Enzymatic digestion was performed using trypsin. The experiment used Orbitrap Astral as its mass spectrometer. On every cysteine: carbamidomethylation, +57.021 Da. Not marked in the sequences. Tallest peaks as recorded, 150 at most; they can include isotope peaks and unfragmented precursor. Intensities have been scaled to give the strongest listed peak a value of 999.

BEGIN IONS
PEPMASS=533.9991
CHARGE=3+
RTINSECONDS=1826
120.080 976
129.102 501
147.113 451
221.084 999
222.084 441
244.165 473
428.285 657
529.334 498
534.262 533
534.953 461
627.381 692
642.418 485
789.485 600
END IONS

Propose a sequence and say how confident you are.
KKADALLAFLTPIAK (firm, 99%)

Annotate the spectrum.
mz,ion
147.11,y1 +K
428.29,y4 +PIA
529.33,y5 +T
642.42,y6 +L
789.49,y7 +F
129.10,b2²⁺ +KK
627.38,b6
120.08,imm(F)

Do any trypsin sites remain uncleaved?
The sequence shows 2: after K1 and K2.

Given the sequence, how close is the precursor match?
m/z (calc) = 533.9993; error = -0.3 ppm.